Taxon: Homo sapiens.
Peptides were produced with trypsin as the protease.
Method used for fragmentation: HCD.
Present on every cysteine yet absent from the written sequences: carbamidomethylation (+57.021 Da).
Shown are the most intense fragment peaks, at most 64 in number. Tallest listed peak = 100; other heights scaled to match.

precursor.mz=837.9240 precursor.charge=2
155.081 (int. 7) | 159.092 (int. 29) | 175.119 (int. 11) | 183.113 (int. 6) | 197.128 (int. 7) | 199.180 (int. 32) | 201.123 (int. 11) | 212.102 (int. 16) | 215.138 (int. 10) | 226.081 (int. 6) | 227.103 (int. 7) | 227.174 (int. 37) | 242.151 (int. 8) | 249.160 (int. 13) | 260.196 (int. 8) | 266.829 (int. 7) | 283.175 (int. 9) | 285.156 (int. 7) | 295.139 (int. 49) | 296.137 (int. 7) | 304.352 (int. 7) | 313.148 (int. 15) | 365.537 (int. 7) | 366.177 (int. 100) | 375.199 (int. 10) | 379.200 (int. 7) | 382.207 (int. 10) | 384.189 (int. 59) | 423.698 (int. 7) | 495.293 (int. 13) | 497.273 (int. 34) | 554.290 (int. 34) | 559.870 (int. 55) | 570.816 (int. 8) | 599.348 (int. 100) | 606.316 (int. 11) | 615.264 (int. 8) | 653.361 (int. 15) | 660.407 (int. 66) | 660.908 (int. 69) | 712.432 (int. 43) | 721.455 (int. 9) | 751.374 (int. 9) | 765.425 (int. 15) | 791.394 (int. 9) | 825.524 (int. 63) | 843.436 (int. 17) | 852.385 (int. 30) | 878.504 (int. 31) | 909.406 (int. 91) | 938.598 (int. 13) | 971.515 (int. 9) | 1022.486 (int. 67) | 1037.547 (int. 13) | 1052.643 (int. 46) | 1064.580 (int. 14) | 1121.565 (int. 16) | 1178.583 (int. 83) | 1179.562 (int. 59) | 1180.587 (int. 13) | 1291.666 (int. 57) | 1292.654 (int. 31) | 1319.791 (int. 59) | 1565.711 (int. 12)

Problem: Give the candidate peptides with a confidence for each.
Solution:
1. (+43.01)-PATAIGVIGNFTDAER	99%

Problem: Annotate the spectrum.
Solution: 175.119 y1 | 375.199 y3 | 852.385 y7 | 909.406 y8 | 1022.486 y9 | 1121.565 y10 | 1178.583 y11 | 1291.666 y12 | 212.102 b2 | 313.148 b3 | 384.189 b4 | 497.273 b5 | 554.290 b6 | 653.361 b7 | 295.139 b3-18 | 366.177 b4-18 | 285.156 a3 | 242.151 AIG internal

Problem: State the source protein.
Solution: Kinesin-1 heavy chain (KIF5B, P33176), residues 403 to 418.

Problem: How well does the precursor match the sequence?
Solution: The calculated m/z comes out at 837.9259, for an error of -2.3 ppm.

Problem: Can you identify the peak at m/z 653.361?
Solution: m/z 653.361 is due to b7, that is, the first 7 residues (PATAIGV), charge 1+.

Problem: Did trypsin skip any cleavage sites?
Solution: Missed sites: 0.